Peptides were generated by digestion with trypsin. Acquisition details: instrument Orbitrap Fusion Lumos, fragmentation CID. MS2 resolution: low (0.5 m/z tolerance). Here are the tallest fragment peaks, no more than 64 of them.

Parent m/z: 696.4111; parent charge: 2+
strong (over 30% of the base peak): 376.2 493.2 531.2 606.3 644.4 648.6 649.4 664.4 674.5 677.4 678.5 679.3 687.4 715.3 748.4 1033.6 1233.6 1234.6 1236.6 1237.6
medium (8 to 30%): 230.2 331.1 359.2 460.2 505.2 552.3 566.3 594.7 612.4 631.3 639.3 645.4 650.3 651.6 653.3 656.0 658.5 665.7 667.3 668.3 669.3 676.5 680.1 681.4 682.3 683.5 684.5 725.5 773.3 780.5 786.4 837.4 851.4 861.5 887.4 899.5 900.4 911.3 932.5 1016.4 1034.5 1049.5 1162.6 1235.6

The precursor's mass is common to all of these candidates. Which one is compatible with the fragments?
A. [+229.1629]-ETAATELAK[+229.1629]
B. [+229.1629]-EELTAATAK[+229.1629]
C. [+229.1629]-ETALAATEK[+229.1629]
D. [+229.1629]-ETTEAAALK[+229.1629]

Selected: C, [+229.1629]-ETALAATEK[+229.1629]. b and y ion matches: 8 for A, 5 for B, 16 for C and 7 for D.

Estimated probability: 0.99
Ion assignments:
| m/z | ion |
|---|---|
| 376.2 | y1 |
| 505.2 | y2 |
| 606.3 | y3 |
| 677.4 | y4 |
| 748.4 | y5 |
| 861.5 | y6 |
| 932.5 | y7 |
| 1033.6 | y8 |
| 359.2 | b1 |
| 460.2 | b2 |
| 531.2 | b3 |
| 644.4 | b4 |
| 715.3 | b5 |
| 786.4 | b6 |
| 887.4 | b7 |
| 1016.4 | b8 |
| 331.1 | a1 |
| 687.4 | precursor-H2O(2+) |
| 645.4 | b4 iso1 |
| 1034.5 | y8 iso1 |